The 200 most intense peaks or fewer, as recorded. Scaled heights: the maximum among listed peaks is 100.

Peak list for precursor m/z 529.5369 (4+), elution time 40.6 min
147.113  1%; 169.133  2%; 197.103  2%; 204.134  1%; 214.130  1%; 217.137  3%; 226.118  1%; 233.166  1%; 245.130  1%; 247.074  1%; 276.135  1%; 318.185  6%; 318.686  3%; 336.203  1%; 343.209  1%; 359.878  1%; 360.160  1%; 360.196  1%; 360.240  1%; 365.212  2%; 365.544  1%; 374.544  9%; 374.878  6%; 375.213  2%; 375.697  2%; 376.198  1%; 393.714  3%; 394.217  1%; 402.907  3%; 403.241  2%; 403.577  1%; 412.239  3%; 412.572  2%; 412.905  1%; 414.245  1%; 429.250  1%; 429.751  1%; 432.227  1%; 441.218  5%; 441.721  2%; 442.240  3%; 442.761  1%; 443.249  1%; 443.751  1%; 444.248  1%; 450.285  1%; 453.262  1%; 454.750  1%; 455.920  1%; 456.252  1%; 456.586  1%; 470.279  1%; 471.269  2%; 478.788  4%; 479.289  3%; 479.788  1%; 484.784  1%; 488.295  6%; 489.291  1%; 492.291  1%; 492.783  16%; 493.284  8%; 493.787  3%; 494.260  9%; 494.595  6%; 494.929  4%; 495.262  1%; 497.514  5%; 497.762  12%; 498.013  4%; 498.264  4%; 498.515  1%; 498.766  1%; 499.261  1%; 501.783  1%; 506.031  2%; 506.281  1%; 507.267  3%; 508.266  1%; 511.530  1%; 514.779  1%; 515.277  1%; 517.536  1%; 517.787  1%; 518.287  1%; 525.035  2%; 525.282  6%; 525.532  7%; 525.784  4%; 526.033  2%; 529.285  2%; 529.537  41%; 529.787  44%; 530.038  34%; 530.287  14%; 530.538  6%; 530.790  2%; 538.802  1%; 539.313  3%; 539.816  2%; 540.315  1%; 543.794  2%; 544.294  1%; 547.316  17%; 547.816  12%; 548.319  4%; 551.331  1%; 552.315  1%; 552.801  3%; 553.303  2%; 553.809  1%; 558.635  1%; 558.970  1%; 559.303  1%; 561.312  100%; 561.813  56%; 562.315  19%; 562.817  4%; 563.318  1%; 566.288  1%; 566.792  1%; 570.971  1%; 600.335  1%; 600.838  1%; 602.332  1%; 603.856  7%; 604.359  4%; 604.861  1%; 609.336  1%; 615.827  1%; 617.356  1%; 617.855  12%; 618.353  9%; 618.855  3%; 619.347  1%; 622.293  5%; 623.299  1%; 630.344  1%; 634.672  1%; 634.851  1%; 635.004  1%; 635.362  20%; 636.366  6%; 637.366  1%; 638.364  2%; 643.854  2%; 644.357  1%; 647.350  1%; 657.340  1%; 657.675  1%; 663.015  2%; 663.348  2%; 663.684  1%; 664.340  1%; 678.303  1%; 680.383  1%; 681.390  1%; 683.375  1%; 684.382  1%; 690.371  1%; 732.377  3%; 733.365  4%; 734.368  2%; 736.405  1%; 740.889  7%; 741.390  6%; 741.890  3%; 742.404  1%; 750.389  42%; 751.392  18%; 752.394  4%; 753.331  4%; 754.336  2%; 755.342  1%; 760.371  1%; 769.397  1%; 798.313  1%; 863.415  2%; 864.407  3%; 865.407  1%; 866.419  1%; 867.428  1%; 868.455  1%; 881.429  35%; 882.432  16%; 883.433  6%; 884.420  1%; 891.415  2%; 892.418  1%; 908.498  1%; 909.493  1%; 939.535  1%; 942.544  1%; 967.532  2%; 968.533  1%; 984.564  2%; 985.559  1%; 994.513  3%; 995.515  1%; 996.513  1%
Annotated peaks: 147.113 = y1; 204.134 = y2; 360.240 = y3; 488.295 = y4; 635.362 = y5; 318.185 = y5^2; 750.389 = y6; 375.697 = y6^2; 881.429 = y7; 441.218 = y7^2; 994.513 = y8; 497.762 = y8^2; 566.288 = y9^2; 615.827 = y10^2; 558.635 = y14^3; 634.672 = y16^3; 214.130 = b2; 442.240 = b4; 393.714 = b7^2; 443.249 = b8^2; 984.564 = b9; 492.783 = b9^2; 561.312 = b10^2; 374.544 = b10^3; 617.855 = b11^2; 412.239 = b11^3; 683.375 = b12^2; 455.920 = b12^3; 740.889 = b13^2; 494.260 = b13^3; 343.209 = y3-NH3; 471.269 = y4-NH3; 732.377 = y6-H2O; 733.365 = y6-NH3; 863.415 = y7-H2O; 864.407 = y7-NH3; 197.103 = b2-NH3; 769.397 = b7-NH3; 868.455 = b8-NH3; 967.532 = b9-NH3; 552.801 = b10-NH3^2; 609.336 = b11-NH3^2; 414.245 = a4; 525.035 = p-H2O^4; 525.282 = p-NH3^4; 529.537 = p^4; 217.137 = internal IM-CO; 245.130 = internal IM; 247.074 = internal MD; 276.135 = internal FQ; 336.203 = internal VVH; 360.160 = internal IMD; 318.686 = y5^2 isotope; 374.878 = b10^3 isotope; 375.213 = b10^3 2nd isotope; 376.198 = y6^2 isotope; 394.217 = b7^2 isotope; 412.572 = b11^3 isotope; 412.905 = b11^3 2nd isotope; 441.721 = y7^2 isotope; 443.751 = b8^2 isotope; 444.248 = b8^2 2nd isotope; 456.252 = b12^3 isotope; 456.586 = b12^3 2nd isotope; 493.284 = b9^2 isotope; 493.787 = b9^2 2nd isotope; 494.595 = b13^3 isotope; 494.929 = b13^3 2nd isotope; 495.262 = b13^3 3rd isotope; 498.264 = y8^2 isotope; 498.766 = y8^2 2nd isotope; 525.532 = p-NH3^4 isotope; 525.784 = p-NH3^4 2nd isotope; 526.033 = p-NH3^4 3rd isotope; 529.787 = p^4 isotope; 530.038 = p^4 2nd isotope; 530.287 = p^4 3rd isotope; 553.303 = b10-NH3^2 isotope; 553.809 = b10-NH3^2 2nd isotope; 558.970 = y14^3 isotope; 559.303 = y14^3 2nd isotope; 561.813 = b10^2 isotope; 562.315 = b10^2 2nd isotope; 562.817 = b10^2 3rd isotope; 566.792 = y9^2 isotope; 618.353 = b11^2 isotope; 618.855 = b11^2 2nd isotope; 635.004 = y16^3 isotope; 636.366 = y5 isotope; 637.366 = y5 2nd isotope; 734.368 = y6-NH3 isotope; 741.390 = b13^2 isotope; 741.890 = b13^2 2nd isotope; 751.392 = y6 isotope; 752.394 = y6 2nd isotope; 865.407 = y7-NH3 isotope; 866.419 = y7-NH3 2nd isotope; 867.428 = y7-NH3 3rd isotope; 882.432 = y7 isotope; 883.433 = y7 2nd isotope; 968.533 = b9-NH3 isotope; 985.559 = b9 isotope; 995.515 = y8 isotope; 996.513 = y8 2nd isotope
Putative peptide: GRVETSRVVHIMDFQRGK
Posterior probability: 99%
Monoisotopic mass: 2114.1167 Da | Share of listed intensity explained: 82% | Backbone bonds with an ion: 13 of 17 | Order not shown by the fragments: G1-R2, V3-E4, T5-R7

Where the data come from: This sample is of Homo sapiens origin. The sample: strain: U2OS; treatment: hydroxyurea; time: 2 h; extract: His10-SUMO-2 conjugate purification (denaturing). Proteins were proteolysed with trypsin. Fragmentation by HCD.